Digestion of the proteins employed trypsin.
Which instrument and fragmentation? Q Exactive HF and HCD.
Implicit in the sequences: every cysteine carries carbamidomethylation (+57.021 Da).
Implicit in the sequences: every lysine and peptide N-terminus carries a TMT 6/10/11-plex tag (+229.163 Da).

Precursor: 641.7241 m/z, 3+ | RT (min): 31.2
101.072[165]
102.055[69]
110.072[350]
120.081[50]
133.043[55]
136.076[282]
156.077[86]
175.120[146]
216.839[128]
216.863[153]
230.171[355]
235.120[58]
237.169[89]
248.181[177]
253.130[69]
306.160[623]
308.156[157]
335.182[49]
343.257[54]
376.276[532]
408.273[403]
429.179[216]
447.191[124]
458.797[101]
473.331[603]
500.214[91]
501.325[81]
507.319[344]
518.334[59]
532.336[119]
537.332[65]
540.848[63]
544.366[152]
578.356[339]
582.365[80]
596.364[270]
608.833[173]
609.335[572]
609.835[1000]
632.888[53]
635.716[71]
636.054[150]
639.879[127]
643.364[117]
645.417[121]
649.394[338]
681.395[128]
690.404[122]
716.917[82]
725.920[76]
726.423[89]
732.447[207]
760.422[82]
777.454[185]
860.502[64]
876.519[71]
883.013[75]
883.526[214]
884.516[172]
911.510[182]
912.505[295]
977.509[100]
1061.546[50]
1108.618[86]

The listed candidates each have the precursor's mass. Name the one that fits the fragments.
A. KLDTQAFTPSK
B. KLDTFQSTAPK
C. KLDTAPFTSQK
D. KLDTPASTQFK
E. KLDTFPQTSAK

Pick B, KLDTFQSTAPK.

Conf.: 0.99
Ions assigned:
imm Q 101.072
imm F 120.081
intact tag 230.171
y(2)++ 237.169
y(1) 376.276
b(3)++ 408.273
b(4)++ 458.797
y(2) 473.331
b(5)++ 532.336
y(3) 544.366
b(6)++ 596.364
precursor-H2O+++ 635.716
precursor-NH3+++ 636.054
b(7)++ 639.879
y(4) 645.417
b(8)-H2O++ 681.395
b(8)++ 690.404
b(9)-H2O++ 716.917
b(9)++ 725.920
b(9)++ 13C 726.423
y(5) 732.447
y(6) 860.502
y(8) 1108.618